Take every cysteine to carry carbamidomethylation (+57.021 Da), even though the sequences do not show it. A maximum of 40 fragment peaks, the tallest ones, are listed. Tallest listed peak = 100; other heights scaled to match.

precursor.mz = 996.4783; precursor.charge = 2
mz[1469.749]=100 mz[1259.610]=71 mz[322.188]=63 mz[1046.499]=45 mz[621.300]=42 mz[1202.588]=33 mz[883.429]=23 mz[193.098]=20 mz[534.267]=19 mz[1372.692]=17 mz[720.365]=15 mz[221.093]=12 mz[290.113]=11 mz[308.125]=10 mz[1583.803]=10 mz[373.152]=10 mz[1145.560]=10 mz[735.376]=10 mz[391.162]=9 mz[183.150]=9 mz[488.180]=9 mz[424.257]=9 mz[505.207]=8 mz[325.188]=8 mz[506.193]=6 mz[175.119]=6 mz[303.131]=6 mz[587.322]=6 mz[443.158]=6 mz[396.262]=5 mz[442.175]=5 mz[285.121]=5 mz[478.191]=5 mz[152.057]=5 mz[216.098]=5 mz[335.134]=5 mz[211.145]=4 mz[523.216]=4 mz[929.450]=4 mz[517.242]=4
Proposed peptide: GYSTNPLGGVYYVSPDFR (confidence 99%)
Modified residues: none
Elemental formula: C92H130N22O28
Precursor mass error: -0.2 ppm
Share of listed intensity explained: 92%
Cleavages seen: 15 of 17
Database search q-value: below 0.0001
Fragment matches:
175.119  y1
183.150  internal PL-28
193.098  a2
211.145  internal PL
216.098  internal TN
221.093  b2
285.121  internal STN-18
290.113  b3-18
303.131  internal STN
308.125  b3
322.188  y2
325.188  internal NPL
391.162  b4-18
424.257  internal PLGGV
505.207  b5-18
506.193  b5-17
517.242  y4-17
523.216  b5
534.267  y4
587.322  internal PLGGVY
621.300  y5
720.365  y6
735.376  y13^2+
883.429  y7
1046.499  y8
1145.560  y9
1202.588  y10
1259.610  y11
1372.692  y12
1469.749  y13
1583.803  y14

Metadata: This one is from Staphylococcus aureus. Sample details: material: cytoplasmic proteins; method: label-free nanoLC-MS/MS. Enzyme: trypsin.